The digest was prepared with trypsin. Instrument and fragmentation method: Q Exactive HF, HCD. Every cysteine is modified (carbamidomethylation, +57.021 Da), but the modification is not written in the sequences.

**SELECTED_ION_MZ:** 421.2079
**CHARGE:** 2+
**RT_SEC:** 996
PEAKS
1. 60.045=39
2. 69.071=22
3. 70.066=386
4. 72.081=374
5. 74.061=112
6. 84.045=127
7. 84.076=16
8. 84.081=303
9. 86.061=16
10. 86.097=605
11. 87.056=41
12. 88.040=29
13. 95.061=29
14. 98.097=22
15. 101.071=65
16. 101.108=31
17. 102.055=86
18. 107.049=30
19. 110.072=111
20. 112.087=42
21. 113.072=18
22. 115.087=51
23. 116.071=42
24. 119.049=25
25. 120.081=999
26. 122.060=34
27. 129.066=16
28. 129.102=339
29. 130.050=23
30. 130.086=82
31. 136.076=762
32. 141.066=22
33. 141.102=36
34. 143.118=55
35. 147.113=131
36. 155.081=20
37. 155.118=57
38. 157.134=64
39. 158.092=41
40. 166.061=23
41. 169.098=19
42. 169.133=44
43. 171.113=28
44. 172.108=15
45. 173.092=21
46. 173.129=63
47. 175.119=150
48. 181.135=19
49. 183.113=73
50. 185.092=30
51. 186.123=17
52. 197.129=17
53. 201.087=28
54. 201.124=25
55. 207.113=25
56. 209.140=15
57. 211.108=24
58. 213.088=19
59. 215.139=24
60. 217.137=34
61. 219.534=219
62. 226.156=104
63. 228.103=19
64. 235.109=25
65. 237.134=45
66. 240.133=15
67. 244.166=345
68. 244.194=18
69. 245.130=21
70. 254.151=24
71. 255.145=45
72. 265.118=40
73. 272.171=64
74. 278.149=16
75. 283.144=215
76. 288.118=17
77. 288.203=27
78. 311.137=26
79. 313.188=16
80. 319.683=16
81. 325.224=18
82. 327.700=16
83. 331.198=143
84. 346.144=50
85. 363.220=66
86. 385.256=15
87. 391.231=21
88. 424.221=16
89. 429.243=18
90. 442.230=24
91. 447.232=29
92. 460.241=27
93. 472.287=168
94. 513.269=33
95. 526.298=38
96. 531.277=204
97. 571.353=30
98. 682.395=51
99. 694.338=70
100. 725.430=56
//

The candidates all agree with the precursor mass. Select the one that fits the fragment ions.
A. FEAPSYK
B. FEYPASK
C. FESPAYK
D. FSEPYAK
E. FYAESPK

E; FYAESPK.

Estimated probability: 99%
Peak identities: {"60.045": "immonium S", "70.066": "immonium P", "84.045": "immonium E-H2O", "84.081": "immonium K-NH3", "101.108": "immonium K", "102.055": "immonium E", "120.081": "immonium F", "129.102": "y1-H2O", "130.086": "y1-NH3", "136.076": "immonium Y", "147.113": "y1", "173.092": "AE-CO internal", "185.092": "SP internal", "201.087": "AE internal", "207.113": "YA-CO internal", "226.156": "y2-H2O", "235.109": "YA internal", "244.166": "y2", "283.144": "a2", "288.118": "AES internal", "311.137": "b2", "313.188": "y3-H2O", "331.198": "y3", "442.230": "y4-H2O", "460.241": "y4", "513.269": "y5-H2O", "531.277": "y5", "694.338": "y6"}